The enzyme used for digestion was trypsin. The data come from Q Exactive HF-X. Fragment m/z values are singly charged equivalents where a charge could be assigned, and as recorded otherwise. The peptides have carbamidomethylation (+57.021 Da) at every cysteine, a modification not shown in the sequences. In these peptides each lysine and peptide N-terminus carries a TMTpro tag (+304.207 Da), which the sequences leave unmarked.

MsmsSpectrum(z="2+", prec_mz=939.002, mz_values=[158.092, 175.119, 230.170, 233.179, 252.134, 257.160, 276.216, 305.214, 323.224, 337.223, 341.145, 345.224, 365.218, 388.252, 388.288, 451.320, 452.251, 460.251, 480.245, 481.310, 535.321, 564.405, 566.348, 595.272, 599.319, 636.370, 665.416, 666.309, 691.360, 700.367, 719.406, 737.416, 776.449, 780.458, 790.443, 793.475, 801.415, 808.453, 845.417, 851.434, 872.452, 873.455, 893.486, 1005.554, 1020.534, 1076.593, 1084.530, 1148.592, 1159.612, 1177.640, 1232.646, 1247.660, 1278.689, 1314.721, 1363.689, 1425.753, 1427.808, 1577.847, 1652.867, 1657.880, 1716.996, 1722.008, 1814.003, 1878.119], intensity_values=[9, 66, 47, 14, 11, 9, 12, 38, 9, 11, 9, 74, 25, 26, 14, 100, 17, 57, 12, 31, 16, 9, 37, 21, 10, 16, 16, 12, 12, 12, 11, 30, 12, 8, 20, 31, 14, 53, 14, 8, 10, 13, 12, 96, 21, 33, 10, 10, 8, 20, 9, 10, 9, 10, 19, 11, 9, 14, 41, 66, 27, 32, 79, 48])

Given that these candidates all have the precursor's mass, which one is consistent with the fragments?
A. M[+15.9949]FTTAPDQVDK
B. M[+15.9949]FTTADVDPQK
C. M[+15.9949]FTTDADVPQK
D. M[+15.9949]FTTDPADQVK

Choice A, M[+15.9949]FTTAPDQVDK.

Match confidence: confident
Labelled peaks: {"y1": 451.32, "y2": 566.35, "y3": 665.42, "y4": 793.48, "y6": 1005.55, "y7": 1076.59, "y8": 1177.64, "y9": 1278.69, "y10": 1425.75, "b1": 452.25, "b2": 599.32, "b3": 700.37, "b4": 801.42, "b5": 872.45, "b7": 1084.53, "y4-17": 776.45, "b2-64": 535.32, "b3-64": 636.37, "b4-64": 737.42, "b5-64": 808.45, "b7-64": 1020.53, "b8-64": 1148.59, "b9-64": 1247.66, "int(PDQ)": 341.15, "tag ion": 305.21}